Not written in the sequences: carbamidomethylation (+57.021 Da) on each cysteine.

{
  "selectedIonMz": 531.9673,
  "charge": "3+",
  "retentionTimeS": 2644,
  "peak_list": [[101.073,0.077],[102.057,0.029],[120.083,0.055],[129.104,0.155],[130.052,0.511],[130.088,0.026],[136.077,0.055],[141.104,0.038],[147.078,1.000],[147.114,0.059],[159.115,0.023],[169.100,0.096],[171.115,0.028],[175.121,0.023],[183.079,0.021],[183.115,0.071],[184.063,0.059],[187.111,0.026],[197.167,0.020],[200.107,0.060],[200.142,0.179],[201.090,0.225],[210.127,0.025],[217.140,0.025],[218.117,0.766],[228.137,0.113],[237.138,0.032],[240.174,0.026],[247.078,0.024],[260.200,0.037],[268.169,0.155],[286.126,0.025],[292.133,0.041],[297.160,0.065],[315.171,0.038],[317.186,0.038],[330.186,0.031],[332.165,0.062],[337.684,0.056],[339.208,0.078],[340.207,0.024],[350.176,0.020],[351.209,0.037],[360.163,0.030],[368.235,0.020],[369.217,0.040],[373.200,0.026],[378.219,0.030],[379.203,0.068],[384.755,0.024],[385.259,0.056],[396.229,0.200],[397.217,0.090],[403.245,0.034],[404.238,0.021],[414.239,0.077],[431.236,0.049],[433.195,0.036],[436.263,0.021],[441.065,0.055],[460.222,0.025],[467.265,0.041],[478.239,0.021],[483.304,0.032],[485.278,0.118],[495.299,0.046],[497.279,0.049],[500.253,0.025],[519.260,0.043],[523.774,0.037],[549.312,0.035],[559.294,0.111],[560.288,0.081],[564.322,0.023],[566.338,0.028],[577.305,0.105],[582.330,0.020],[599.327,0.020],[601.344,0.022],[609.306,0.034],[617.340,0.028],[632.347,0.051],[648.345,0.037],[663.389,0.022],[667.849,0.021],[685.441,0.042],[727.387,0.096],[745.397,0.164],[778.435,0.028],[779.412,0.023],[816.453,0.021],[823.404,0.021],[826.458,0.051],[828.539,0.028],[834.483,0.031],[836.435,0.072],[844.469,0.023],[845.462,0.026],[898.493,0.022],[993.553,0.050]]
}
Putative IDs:
1. KIMDLPQEHLEIK (90%)
Bonds covered: 4 of 12
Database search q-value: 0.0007
Source protein: N-acetyldiaminopimelate deacetylase (RAK27_06825, A0AAW9JS69)
Position in protein: 34-46
Assignments:
| m/z | ion |
|---|---|
| 147.114 | y(1) |
| 260.200 | y(2) |
| 993.553 | y(8) |
| 497.279 | y(8)++ |
| 601.344 | b(5) |
| 826.458 | b(7) |
| 667.849 | b(11)++ |
| 129.104 | y(1)-H2O |
| 130.088 | y(1)-NH3 |
| 101.073 | immonium Q |
| 102.057 | immonium E |
Probable co-eluting peptide: QVSVYPAVAQ, charge 2, m/z 531.29; its peaks: y(1) 147.078, y(2) 218.117, b(2) 228.137, b(3) 315.171, y(3) 317.186, b(4) 414.239, y(5) 485.278, b(5) 577.305, y(6) 648.345, b(7) 745.397, b(8) 844.469

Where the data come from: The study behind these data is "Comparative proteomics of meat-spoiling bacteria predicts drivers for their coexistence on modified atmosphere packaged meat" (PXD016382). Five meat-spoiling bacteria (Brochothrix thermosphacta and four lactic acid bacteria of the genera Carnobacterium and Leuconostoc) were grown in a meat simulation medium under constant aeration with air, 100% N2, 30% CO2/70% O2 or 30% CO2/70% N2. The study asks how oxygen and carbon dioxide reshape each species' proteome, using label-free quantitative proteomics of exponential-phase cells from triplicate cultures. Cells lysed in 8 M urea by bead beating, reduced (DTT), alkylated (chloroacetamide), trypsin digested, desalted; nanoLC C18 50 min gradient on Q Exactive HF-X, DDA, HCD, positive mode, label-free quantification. Conditions of this sample: material: bacterial cells; medium: meat simulation medium; time: exponential growth phase. Protease used: trypsin. Which instrument and fragmentation? Q Exactive HF-X and HCD.